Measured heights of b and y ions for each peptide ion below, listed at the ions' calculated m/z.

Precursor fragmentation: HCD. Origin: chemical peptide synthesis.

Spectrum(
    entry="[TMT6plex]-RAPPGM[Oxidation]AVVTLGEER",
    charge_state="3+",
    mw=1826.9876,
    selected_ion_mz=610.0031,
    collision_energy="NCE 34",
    mz=[175.119, 193.639, 229.158, 277.684, 304.162, 326.211, 354.721, 386.271, 428.239, 433.204, 457.308, 463.758, 490.226, 513.292, 562.826, 603.310, 613.350, 686.350, 698.403, 704.357, 708.435, 803.426, 827.445, 855.471, 902.494, 926.508, 973.531, 1025.576],
    I=[73.00, 14.00, 2.00, 10.00, 70.02, 10.00, 26.00, 21.00, 28.00, 4.00, 9.00, 22.00, 41.99, 23.00, 13.00, 39.99, 10.00, 8.00, 4.00, 99.02, 14.00, 100.00, 2.00, 2.00, 29.00, 7.00, 29.00, 3.00],
    assignment=["y1", "b1^2", "b2^2", "b3^2", "y2", "b4^2", "b5^2", "b1", "b6^2", "y3", "b2", "b7^2", "y4", "b8^2", "b9^2", "y5", "b10^2", "y13^2", "b12^2", "y6", "b5", "y7", "b14^2", "b6", "y8", "b7", "y9", "b8"]
)

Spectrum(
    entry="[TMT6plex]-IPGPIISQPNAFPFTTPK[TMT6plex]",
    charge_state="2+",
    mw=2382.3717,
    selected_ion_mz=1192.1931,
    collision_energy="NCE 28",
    mz=[343.254, 376.276, 440.307, 473.328, 497.328, 574.376, 675.424, 707.465, 820.549, 822.492, 907.581, 919.545, 944.033, 1021.070, 1035.640, 1066.613, 1137.651, 1246.736, 1317.773, 1348.746, 1464.841, 1476.805, 1563.837, 1708.962, 1911.058],
    I=[45.00, 2.00, 1.00, 36.01, 4.00, 9.00, 5.00, 5.00, 8.00, 1.00, 3.00, 29.00, 1.00, 100.00, 15.00, 6.00, 2.00, 1.00, 4.00, 22.00, 16.00, 2.00, 6.00, 1.00, 2.00],
    assignment=["b1", "y1", "b2", "y2", "b3", "y3", "y4", "b5", "b6", "y5", "b7", "y6", "y15^2", "y17^2", "b8", "y7", "y8", "b10", "b11", "y10", "b12", "y11", "y12", "b14", "b16"]
)

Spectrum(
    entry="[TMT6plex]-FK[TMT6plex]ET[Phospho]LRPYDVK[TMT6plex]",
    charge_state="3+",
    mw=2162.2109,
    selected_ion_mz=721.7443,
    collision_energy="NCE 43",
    mz=[367.752, 376.276, 377.239, 425.747, 432.273, 475.344, 503.798, 560.340, 590.371, 657.373, 734.497, 753.434, 787.431, 850.487, 863.539],
    I=[4.00, 52.00, 14.00, 9.00, 5.00, 100.00, 9.00, 31.01, 24.00, 3.00, 11.00, 10.00, 15.00, 52.00, 12.00],
    assignment=["b2^2", "y1", "b1", "y5^2", "b3^2", "y2", "y6^2", "y7^2", "y3", "b6^2", "b2", "y4", "b8^2", "y5", "b3"]
)

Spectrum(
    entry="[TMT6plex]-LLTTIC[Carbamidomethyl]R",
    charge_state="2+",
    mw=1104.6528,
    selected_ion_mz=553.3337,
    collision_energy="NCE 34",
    mz=[175.119, 335.150, 343.254, 448.234, 456.338, 549.281, 557.386, 650.329, 658.434, 763.413, 771.518, 931.548],
    I=[100.00, 8.00, 77.00, 7.00, 36.01, 11.00, 22.00, 28.00, 58.01, 56.01, 48.00, 17.00],
    assignment=["y1", "y2", "b1", "y3", "b2", "y4", "b3", "y5", "b4", "y6", "b5", "b6"]
)